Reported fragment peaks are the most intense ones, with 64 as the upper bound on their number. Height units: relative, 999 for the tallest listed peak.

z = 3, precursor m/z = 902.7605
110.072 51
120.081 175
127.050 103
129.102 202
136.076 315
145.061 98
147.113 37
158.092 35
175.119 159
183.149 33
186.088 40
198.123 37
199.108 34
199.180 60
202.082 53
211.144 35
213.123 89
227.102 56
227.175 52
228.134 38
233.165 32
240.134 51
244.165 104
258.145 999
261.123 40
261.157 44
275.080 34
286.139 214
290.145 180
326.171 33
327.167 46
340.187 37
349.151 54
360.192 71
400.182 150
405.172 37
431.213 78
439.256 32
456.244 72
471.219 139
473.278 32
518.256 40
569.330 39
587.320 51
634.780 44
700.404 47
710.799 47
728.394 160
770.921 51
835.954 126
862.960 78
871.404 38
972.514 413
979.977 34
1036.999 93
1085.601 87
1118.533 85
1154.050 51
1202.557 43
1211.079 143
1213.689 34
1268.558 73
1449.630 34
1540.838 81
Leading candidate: [Carbamidomethyl]-DINAYNC[Carbamidomethyl]EEPTEKLPFPIIDDR
Match probability: 0.70
Lower-ranked matches: another sequence or form 0.30
Neutral mass: 2705.260 Da
Marked peaks:
- 258.145: a2
- 972.514: y8
- 136.076: imm Y
- 286.139: b2
- 290.145: y2
- 120.081: imm F
- 728.394: y6
- 175.119: y1
- 400.182: b3
- 1211.079: y20^2
- 471.219: b4
- 145.061: a1
- 1036.999: y17^2
- 1085.601: y9
- 1118.533: y18^2
- 1540.838: y13
- 456.244: int(PTEK)
- 199.180: int(II-CO)
- 227.102: int(EP)
- 349.151: int(NAY)
- 227.175: int(II)
- 1154.050: y19^2
- 770.921: y13^2
- 1202.557: y20-NH3^2
- 518.256: y4
- 186.088: int(NA)
- 569.330: int(PTEKL)
- 228.134: int(IN)
- 405.172: y3
- 211.144: int(LP)
- 158.092: y1-NH3
- 199.108: int(PT)
- 275.080: int(NC[Carbamidomethyl])
- 979.977: y16^2
- 1213.689: y10
- 183.149: int(LP-CO)
- 439.256: int(PIID)

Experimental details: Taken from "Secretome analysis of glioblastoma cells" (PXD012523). Sampled organism(s): Homo sapiens. Conditioned medium filtered and concentrated (10 kDa), ethanol-precipitated, trypsin in-solution digest, SPE desalting; 1 µg peptide on nano-RSLC C18 50 cm, 180 min gradient, Q Exactive Plus, DDA top15 HCD. Conditions of this sample: strain: LN308 glioblastoma cell line; material: conditioned medium (secretome); medium: serum-free DMEM; extract: ethanol-precipitated proteins, tryptic digest. The digest was prepared with trypsin. Acquired with HCD fragmentation.